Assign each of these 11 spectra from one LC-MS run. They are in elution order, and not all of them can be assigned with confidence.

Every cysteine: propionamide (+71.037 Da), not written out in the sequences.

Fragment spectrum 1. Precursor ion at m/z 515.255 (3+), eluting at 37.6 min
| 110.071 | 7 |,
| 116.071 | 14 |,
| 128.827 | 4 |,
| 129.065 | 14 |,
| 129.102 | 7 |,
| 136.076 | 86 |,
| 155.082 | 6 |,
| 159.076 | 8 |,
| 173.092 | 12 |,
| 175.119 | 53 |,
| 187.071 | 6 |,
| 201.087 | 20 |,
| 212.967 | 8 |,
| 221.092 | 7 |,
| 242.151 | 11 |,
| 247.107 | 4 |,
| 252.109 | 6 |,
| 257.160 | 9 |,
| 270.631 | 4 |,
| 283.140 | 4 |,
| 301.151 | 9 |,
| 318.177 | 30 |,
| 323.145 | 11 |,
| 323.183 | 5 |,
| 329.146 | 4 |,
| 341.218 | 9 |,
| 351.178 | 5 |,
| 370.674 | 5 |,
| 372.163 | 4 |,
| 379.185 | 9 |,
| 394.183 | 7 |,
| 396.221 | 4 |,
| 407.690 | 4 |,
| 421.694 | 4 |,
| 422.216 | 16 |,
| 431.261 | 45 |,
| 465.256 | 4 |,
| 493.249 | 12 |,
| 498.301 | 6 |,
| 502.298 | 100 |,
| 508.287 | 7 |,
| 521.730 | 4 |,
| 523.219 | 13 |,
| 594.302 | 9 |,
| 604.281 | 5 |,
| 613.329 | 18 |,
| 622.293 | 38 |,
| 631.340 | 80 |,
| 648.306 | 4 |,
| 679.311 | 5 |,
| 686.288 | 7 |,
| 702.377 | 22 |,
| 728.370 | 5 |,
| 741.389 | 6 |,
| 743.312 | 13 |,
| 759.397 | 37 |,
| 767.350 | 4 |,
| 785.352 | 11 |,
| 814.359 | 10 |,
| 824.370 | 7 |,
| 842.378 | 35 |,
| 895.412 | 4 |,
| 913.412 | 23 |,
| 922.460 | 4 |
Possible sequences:
  VGGHAAEYGAEALE(+14.02)R	90%
Annotation:
| m/z | ion |
|---|---|
| 175.12 | y(1)+ +R |
| 318.18 | y(2)+ +E(+14.02) |
| 431.26 | y(3)+ +L |
| 502.30 | y(4)+ +A |
| 631.34 | y(5)+ +E |
| 702.38 | y(6)+ +A |
| 759.40 | y(7)+ +G |
| 922.46 | y(8)+ +Y |
| 351.18 | b(4)+ |
| 422.22 | b(5)+ +A |
| 493.25 | b(6)+ +A |
| 622.29 | b(7)+ +E |
| 785.35 | b(8)+ +Y |
| 842.38 | b(9)+ +G |
| 421.69 | b(9)++ |
| 913.41 | b(10)+ +A |
| 521.73 | b(11)++ +E |
| 301.15 | y(2)-NH3+ |
| 613.33 | y(5)-H2O+ |
| 741.39 | y(7)-H2O+ |
| 604.28 | b(7)-H2O+ |
| 767.35 | b(8)-H2O+ |
| 824.37 | b(9)-H2O+ |
| 895.41 | b(10)-H2O+ |
| 129.10 | a(2)+ |
| 323.18 | a(4)+ |
| 465.26 | a(6)+ |
| 594.30 | a(7)+ |
| 129.07 | internal GA |
| 173.09 | internal AE-CO |
| 201.09 | internal AE |
| 221.09 | internal YG |
| 252.11 | internal GGH |
| 323.15 | internal GGHA |
| 329.15 | internal GAEA |
| 110.07 | imm H |
| 136.08 | imm Y |

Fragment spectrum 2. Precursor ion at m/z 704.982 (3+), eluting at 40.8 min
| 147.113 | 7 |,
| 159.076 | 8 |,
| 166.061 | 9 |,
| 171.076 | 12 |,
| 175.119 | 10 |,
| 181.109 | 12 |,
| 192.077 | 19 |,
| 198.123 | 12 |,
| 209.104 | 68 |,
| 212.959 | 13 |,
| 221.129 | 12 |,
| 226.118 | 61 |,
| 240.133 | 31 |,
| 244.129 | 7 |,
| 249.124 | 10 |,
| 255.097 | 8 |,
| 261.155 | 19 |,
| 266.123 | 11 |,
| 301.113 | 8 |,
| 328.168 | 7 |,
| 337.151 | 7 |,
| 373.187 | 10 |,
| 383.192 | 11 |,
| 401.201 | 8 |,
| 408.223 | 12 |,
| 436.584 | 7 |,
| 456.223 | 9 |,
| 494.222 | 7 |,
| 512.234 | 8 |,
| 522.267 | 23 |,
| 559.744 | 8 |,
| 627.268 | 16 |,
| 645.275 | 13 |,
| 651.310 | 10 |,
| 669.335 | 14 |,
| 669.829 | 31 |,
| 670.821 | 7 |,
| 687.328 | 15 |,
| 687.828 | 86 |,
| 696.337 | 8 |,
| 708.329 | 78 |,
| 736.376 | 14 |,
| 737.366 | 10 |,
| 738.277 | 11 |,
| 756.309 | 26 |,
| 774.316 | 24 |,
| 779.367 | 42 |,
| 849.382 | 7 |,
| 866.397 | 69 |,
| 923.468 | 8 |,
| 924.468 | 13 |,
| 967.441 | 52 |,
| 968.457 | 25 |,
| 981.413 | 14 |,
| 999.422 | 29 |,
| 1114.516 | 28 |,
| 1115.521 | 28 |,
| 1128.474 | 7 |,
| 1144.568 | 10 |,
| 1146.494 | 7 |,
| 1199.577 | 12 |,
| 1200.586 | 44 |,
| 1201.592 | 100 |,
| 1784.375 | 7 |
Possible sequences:
  EKE(+14.02)EDEPQFTSAGENFNK	85%
Annotation:
| m/z | ion |
|---|---|
| 147.11 | y(1)+ +K |
| 261.16 | y(2)+ +N |
| 408.22 | y(3)+ +F |
| 522.27 | y(4)+ +N |
| 651.31 | y(5)+ +E |
| 708.33 | y(6)+ +G |
| 779.37 | y(7)+ +A |
| 866.40 | y(8)+ +S |
| 967.44 | y(9)+ +T |
| 1114.52 | y(10)+ +F |
| 401.20 | b(3)+ +EKE(+14.02) |
| 645.28 | b(5)+ +ED |
| 774.32 | b(6)+ +E |
| 999.42 | b(8)+ +PQ |
| 1146.49 | b(9)+ +F |
| 244.13 | y(2)-NH3+ |
| 240.13 | b(2)-H2O+ |
| 383.19 | b(3)-H2O+ |
| 512.23 | b(4)-H2O+ |
| 627.27 | b(5)-H2O+ |
| 756.31 | b(6)-H2O+ |
| 981.41 | b(8)-H2O+ |
| 1128.47 | b(9)-H2O+ |
| 159.08 | internal SA |
| 198.12 | internal PQ-CO |
| 221.13 | internal FT-CO |
| 226.12 | internal PQ |
| 249.12 | internal FT |
| 301.11 | internal GEN |
| 373.19 | internal PQF |
| 1115.52 | y(10)+ isotope |

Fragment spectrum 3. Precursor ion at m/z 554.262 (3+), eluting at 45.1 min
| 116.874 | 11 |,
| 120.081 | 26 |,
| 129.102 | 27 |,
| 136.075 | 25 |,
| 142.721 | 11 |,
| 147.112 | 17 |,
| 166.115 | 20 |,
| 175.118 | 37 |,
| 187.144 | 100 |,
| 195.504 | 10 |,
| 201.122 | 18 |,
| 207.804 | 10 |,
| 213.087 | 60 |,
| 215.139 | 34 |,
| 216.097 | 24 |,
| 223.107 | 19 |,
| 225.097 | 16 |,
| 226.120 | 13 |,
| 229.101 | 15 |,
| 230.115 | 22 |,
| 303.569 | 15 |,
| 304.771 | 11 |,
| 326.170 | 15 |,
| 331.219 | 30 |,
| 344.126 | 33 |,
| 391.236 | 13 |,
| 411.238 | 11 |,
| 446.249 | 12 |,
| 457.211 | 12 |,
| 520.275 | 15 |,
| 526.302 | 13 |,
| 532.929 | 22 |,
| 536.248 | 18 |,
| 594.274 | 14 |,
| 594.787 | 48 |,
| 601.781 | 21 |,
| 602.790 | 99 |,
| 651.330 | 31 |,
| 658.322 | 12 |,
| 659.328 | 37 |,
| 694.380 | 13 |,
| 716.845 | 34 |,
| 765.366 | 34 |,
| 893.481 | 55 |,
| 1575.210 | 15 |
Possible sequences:
  MPDLP(+15.99)GAAGEPYDRR	60%
Annotation:
| m/z | ion |
|---|---|
| 175.12 | y(1)+ +R |
| 331.22 | y(2)+ +R |
| 166.12 | y(2)++ |
| 446.25 | y(3)+ +D |
| 602.79 | y(11)++ |
| 659.33 | y(12)++ +L |
| 716.85 | y(13)++ +D |
| 765.37 | y(14)++ +P |
| 229.10 | b(2)+ +MP |
| 344.13 | b(3)+ +D |
| 457.21 | b(4)+ +L |
| 594.27 | y(11)-NH3++ |
| 326.17 | internal PDL |
| 136.08 | imm Y |

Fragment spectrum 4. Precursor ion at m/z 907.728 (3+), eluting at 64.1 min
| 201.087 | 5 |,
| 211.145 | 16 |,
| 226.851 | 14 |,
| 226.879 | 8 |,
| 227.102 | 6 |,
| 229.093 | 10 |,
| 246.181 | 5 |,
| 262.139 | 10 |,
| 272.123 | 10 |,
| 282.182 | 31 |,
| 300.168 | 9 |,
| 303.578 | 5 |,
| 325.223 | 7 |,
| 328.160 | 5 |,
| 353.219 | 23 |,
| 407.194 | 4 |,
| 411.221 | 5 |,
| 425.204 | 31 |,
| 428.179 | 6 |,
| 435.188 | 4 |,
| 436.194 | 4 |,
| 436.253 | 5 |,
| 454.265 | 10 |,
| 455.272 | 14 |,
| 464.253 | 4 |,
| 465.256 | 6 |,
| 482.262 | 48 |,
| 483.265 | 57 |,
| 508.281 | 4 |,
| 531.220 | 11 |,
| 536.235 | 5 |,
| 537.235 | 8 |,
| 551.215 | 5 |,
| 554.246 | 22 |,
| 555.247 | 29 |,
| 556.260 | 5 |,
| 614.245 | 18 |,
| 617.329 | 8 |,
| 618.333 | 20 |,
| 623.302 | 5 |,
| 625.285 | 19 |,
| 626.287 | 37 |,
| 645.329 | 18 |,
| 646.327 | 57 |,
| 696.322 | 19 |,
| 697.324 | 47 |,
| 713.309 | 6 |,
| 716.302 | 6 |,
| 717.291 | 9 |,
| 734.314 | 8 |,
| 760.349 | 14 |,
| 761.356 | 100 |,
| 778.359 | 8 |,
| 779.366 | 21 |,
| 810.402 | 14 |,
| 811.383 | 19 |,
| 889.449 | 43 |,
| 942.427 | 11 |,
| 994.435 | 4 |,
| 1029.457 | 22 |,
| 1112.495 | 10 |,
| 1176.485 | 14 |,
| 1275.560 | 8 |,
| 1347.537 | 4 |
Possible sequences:
  GGNVGYGEPSDQADVVM(+15.99)SMSTDDFVK	40%
Annotation:
| m/z | ion |
|---|---|
| 246.18 | y(2)+ +VK |
| 508.28 | y(4)+ +DF |
| 623.30 | y(5)+ +D |
| 811.38 | y(7)+ +ST |
| 942.43 | y(8)+ +M |
| 1029.46 | y(9)+ +S |
| 1176.49 | y(10)+ +M(+15.99) |
| 1275.56 | y(11)+ +V |
| 994.44 | y(18)++ |
| 229.09 | b(3)+ +GGN |
| 328.16 | b(4)+ +V |
| 734.31 | b(8)+ |
| 1347.54 | b(14)+ |
| 1112.50 | y(10)-CH4SO+ |
| 531.22 | b(6)-NH3+ |
| 716.30 | b(8)-H2O+ |
| 717.29 | b(8)-NH3+ |
| 300.17 | a(4)+ |

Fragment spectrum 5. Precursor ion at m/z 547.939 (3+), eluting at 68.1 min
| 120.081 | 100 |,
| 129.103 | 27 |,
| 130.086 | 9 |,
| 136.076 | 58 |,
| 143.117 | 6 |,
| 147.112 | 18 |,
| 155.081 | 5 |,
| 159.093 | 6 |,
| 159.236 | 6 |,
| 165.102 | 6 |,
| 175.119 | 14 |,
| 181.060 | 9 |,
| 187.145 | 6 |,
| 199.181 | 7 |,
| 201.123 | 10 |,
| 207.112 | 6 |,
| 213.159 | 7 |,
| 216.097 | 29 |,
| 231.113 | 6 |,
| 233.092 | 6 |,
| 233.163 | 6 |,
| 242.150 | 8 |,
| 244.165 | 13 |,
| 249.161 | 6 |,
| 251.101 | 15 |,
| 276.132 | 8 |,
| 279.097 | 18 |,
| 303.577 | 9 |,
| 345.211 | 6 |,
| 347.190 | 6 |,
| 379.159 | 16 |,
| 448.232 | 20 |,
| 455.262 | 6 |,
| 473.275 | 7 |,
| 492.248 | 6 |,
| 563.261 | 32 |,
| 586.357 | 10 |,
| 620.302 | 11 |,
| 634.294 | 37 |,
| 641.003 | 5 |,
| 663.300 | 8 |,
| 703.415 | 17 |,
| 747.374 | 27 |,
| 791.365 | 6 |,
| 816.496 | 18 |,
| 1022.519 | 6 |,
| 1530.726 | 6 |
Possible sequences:
  SQYLQFQLADMAAR	99%
Annotation:
| m/z | ion |
|---|---|
| 175.12 | y(1)+ +R |
| 448.23 | y(4)+ +MAA |
| 563.26 | y(5)+ +D |
| 634.29 | y(6)+ +A |
| 747.37 | y(7)+ +L |
| 1022.52 | y(9)+ +FQ |
| 216.10 | b(2)+ +SQ |
| 379.16 | b(3)+ +Y |
| 492.25 | b(4)+ +L |
| 620.30 | b(5)+ +Q |
| 242.15 | internal LQ |
| 276.13 | internal QF |
| 120.08 | imm F |
| 136.08 | imm Y |

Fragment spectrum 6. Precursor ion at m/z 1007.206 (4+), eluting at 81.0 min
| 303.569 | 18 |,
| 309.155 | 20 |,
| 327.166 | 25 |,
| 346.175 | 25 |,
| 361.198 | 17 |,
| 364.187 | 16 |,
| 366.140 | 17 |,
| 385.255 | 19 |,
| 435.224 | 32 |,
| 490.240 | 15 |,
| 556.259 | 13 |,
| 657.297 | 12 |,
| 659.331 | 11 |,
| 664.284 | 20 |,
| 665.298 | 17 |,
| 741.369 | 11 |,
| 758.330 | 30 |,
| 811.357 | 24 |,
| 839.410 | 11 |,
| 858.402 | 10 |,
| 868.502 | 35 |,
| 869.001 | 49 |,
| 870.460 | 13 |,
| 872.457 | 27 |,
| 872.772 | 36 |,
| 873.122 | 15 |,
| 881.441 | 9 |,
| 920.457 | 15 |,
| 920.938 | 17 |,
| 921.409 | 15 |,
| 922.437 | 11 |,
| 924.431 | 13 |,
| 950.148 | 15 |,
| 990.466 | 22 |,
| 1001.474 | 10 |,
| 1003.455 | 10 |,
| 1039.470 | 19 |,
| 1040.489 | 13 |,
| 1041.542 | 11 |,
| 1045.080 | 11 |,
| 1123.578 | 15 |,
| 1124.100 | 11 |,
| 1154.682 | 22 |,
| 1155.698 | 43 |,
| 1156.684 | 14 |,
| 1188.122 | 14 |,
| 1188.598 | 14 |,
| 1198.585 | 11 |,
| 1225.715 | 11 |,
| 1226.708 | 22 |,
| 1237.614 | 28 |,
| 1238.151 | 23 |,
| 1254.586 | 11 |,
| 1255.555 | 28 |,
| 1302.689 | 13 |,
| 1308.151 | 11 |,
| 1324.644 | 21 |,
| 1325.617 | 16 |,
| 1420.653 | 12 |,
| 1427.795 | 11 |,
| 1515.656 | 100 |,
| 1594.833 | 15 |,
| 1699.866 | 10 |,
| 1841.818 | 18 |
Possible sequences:
  YSIAPCGGAVTGQSGVIESN(+0.98)GYPTQPYTDDLFCEWR isolated at M+1	80%
  YSIAPCGGAVTGQSGVIESNGYPTQPYTDDLFCEWR isolated at M+2	5%
A deamidated peptide is hard to tell from a heavier isotope of the unmodified one.
Annotation for the leading candidate:
| m/z | ion |
|---|---|
| 361.20 | y(2)+ +WR |
| 490.24 | y(3)+ +E |
| 664.28 | y(4)+ +C |
| 811.36 | y(5)+ +F |
| 924.43 | y(6)+ +L |
| 1039.47 | y(7)+ +D |
| 1255.56 | y(9)+ +TD |
| 1515.66 | y(11)+ +PY |
| 758.33 | y(11)++ |
| 1841.82 | y(14)+ +PTQ |
| 921.41 | y(14)++ |
| 364.19 | b(3)+ +YSI |
| 435.22 | b(4)+ +A |
| 990.47 | b(10)+ |
| 1420.65 | b(15)+ |
| 346.18 | b(3)-H2O+ |
| 309.16 | internal PTQ-H2O |
| 327.17 | internal PTQ |

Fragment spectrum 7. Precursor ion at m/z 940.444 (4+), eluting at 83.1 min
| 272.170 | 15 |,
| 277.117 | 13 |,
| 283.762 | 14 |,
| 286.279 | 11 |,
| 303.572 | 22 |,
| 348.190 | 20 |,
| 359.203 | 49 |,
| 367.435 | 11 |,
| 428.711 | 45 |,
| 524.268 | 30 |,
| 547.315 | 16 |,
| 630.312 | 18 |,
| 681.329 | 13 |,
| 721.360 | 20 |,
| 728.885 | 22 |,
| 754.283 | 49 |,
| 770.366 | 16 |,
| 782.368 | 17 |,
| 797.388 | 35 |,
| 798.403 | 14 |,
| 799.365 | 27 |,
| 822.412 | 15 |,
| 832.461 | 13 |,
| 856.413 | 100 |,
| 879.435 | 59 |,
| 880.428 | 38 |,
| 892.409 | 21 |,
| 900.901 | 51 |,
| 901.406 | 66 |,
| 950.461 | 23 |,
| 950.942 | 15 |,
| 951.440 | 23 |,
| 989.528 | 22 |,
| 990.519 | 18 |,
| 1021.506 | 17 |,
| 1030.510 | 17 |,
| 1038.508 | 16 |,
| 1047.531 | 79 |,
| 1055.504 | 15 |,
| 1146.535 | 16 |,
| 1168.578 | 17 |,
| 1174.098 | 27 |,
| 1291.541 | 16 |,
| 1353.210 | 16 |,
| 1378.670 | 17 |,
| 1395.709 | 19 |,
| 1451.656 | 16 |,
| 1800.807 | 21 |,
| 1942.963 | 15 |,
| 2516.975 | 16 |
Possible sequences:
  ALYPLMNVEDLYGTLYVPHDGTMDPAGTCTSLAR isolated at M+3	60%
  ALYPLMN(+0.98)VEDLYGTLYVPHDGTMDPAGTCTSLAR isolated at M+2	30%
A deamidated peptide is hard to tell from a heavier isotope of the unmodified one.
Annotation for the leading candidate:
| m/z | ion |
|---|---|
| 547.32 | y(5)+ |
| 721.36 | y(6)+ +C |
| 822.41 | y(7)+ +T |
| 879.44 | y(8)+ +G |
| 950.46 | y(9)+ +A |
| 1047.53 | y(10)+ +P |
| 524.27 | y(10)++ |
| 1451.66 | y(14)+ |
| 1800.81 | y(17)+ +PHD |
| 900.90 | y(17)++ |
| 348.19 | b(3)+ +ALY |
| 1146.54 | b(10)+ |
| 1030.51 | y(10)-NH3+ |
| 901.41 | y(17)++ isotope |

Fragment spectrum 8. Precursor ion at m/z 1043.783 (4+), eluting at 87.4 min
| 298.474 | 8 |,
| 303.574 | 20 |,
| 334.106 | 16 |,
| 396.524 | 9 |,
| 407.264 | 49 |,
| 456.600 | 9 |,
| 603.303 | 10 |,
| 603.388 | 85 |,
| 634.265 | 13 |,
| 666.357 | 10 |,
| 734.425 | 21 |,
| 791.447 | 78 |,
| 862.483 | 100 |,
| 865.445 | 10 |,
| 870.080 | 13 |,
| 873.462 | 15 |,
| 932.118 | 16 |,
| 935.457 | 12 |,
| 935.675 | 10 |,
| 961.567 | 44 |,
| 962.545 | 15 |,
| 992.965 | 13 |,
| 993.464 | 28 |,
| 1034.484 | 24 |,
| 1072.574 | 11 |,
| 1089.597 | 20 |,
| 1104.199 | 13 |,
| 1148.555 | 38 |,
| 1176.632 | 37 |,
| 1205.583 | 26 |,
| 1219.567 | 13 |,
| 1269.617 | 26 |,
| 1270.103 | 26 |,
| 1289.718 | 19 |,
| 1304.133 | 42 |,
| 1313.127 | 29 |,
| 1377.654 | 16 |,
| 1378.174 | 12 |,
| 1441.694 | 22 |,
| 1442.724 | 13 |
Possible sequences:
  M(+15.99)KSPLEECAEGEPFHIVTPLLESWALSQVAGMPVFLK isolated at M+1	80%
Annotation:
| m/z | ion |
|---|---|
| 407.26 | y(3)+ +FLK |
| 603.39 | y(5)+ +PV |
| 734.43 | y(6)+ +M |
| 791.45 | y(7)+ +G |
| 862.48 | y(8)+ +A |
| 961.57 | y(9)+ +V |
| 1089.60 | y(10)+ +Q |
| 1176.63 | y(11)+ +S |
| 1289.72 | y(12)+ +L |
| 992.97 | b(17)++ |
| 1148.56 | b(20)++ +TPL |
| 1269.62 | b(22)++ +LE |
| 1313.13 | b(23)++ +S |
| 1441.69 | b(25)++ +WA |
| 1072.57 | y(10)-NH3+ |
| 873.46 | y(16)-NH3++ |
| 1034.48 | b(18)-H2O++ |
| 1304.13 | b(23)-H2O++ |
| 993.46 | b(17)++ isotope |

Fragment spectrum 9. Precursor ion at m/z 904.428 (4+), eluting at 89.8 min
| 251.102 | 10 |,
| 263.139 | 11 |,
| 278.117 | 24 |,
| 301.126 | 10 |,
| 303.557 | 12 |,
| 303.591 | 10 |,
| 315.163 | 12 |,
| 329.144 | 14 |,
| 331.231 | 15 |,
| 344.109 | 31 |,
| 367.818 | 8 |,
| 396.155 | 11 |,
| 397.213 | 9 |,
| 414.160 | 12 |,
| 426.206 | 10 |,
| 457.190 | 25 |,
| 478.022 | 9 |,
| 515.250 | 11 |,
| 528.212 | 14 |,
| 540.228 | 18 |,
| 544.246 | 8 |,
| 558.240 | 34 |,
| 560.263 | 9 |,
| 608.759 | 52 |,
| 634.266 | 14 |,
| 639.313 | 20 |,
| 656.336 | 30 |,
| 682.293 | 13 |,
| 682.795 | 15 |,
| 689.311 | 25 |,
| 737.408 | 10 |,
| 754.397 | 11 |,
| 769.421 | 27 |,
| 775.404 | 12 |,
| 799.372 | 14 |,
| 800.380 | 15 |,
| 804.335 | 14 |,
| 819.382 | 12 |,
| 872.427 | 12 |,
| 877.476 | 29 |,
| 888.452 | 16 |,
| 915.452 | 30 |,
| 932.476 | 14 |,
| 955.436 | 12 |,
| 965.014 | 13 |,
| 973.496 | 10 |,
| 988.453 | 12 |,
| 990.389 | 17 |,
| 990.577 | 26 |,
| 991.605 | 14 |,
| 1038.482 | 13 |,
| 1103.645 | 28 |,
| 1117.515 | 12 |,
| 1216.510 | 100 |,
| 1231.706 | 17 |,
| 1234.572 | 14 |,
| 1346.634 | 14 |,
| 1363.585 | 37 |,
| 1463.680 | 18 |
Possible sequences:
  LENWLLYTVNDVIYSYYVFPEWDEYYSK isolated at M+3	50%
  LENWLLYTVN(+0.98)DVIYSYYVFPEWDEYYSK isolated at M+2	40%
A deamidated peptide is hard to tell from a heavier isotope of the unmodified one.
Annotation for the leading candidate:
| m/z | ion |
|---|---|
| 560.26 | y(4)+ |
| 689.31 | y(5)+ +E |
| 804.34 | y(6)+ +D |
| 1216.51 | y(9)+ +PEW |
| 608.76 | y(9)++ |
| 1363.59 | y(10)+ +F |
| 682.29 | y(10)++ |
| 656.34 | b(5)+ |
| 769.42 | b(6)+ +L |
| 932.48 | b(7)+ +Y |
| 639.31 | b(5)-NH3+ |
| 915.45 | b(7)-NH3+ |
| 315.16 | internal TVN |
| 329.14 | internal VND |
| 682.80 | y(10)++ isotope |

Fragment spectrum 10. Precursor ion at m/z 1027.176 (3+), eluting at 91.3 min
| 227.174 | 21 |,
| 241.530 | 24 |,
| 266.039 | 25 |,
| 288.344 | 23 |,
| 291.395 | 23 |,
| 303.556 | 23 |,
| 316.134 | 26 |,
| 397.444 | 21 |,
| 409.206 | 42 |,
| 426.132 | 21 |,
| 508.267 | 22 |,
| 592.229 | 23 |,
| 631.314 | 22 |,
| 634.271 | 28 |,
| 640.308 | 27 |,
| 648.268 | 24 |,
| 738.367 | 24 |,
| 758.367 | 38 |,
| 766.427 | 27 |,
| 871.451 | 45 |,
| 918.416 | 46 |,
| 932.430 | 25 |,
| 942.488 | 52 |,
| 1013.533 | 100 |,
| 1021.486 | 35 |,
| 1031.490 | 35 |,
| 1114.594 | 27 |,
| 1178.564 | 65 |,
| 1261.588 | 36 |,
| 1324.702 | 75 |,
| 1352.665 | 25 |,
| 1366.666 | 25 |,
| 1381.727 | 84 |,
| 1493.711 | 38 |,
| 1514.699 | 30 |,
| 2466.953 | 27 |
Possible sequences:
  VPAGSYDLDLFTMTWGPTIAALSYVFDK isolated at M+1	90%
Annotation:
| m/z | ion |
|---|---|
| 409.21 | y(3)+ +FDK |
| 758.37 | y(6)+ +SYV |
| 871.45 | y(7)+ +L |
| 942.49 | y(8)+ +A |
| 1013.53 | y(9)+ +A |
| 1324.70 | y(12)+ +PTI |
| 1381.73 | y(13)+ +G |
| 918.42 | b(9)+ |
| 1031.49 | b(10)+ +L |
| 1178.56 | b(11)+ +F |

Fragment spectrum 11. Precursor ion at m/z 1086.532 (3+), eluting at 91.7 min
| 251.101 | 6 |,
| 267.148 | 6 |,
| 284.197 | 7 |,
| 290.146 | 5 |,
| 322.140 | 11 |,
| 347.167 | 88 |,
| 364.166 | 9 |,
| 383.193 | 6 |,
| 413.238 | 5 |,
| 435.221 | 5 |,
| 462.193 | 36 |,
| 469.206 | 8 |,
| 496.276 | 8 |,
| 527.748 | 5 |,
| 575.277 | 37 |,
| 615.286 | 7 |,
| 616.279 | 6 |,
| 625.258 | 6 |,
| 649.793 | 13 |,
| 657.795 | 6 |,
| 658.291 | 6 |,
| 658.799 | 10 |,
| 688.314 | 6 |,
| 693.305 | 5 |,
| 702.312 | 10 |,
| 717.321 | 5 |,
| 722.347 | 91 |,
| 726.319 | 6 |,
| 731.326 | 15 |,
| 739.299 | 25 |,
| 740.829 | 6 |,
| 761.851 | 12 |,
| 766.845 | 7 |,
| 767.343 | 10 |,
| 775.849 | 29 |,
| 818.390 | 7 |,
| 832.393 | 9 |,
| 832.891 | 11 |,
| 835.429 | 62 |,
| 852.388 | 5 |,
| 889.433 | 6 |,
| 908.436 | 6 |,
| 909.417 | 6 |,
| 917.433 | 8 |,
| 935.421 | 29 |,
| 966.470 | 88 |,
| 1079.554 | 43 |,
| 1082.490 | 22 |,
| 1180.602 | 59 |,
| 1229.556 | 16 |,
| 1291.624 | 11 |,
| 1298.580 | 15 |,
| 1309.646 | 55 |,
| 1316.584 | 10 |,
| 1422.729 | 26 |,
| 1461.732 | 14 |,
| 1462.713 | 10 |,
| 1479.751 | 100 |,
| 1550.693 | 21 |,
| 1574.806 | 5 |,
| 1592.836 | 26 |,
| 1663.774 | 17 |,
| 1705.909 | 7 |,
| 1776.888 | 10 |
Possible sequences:
  GSDVEHNPVFFSYAILGLETIMLFIDGDR isolated at M+2	90%
Annotation:
| m/z | ion |
|---|---|
| 290.15 | y(2)+ +DR |
| 347.17 | y(3)+ +G |
| 462.19 | y(4)+ +D |
| 575.28 | y(5)+ +I |
| 722.35 | y(6)+ +F |
| 835.43 | y(7)+ +L |
| 966.47 | y(8)+ +M |
| 1079.55 | y(9)+ +I |
| 1180.60 | y(10)+ +T |
| 1309.65 | y(11)+ +E |
| 1422.73 | y(12)+ +L |
| 1479.75 | y(13)+ +G |
| 1592.84 | y(14)+ +L |
| 1705.91 | y(15)+ +I |
| 625.26 | b(6)+ |
| 739.30 | b(7)+ +N |
| 935.42 | b(9)+ +PV |
| 1082.49 | b(10)+ +F |
| 1229.56 | b(11)+ +F |
| 615.29 | b(11)++ |
| 1316.58 | b(12)+ +S |
| 658.80 | b(12)++ |
| 1550.69 | b(14)+ +YA |
| 775.85 | b(14)++ |
| 1663.77 | b(15)+ +I |
| 832.39 | b(15)++ |
| 1291.62 | y(11)-H2O+ |
| 1461.73 | y(13)-H2O+ |
| 1462.71 | y(13)-NH3+ |
| 1298.58 | b(12)-H2O+ |
| 649.79 | b(12)-H2O++ |
| 731.33 | b(13)-H2O++ |
| 766.85 | b(14)-H2O++ |
| 767.34 | b(14)-NH3++ |
| 908.44 | b(17)-H2O++ |
| 251.10 | internal SY |
| 284.20 | internal ILG |
| 322.14 | internal SYA |
| 413.24 | internal LGLE |
| 435.22 | internal SYAI |
| 469.21 | internal FSYA |
| 832.89 | b(15)++ isotope |

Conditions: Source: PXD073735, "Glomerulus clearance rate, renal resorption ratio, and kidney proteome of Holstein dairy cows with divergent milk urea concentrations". The sample material stems from Bos taurus. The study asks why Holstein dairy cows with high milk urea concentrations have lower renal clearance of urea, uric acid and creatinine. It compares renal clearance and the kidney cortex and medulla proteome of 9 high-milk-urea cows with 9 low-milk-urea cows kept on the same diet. Conditions of this sample: strain: German Holstein; material: kidney cortex and medulla; medium: total mixed ration, 15% crude protein. The digest was prepared with trypsin. The instrument was Q Exactive HF.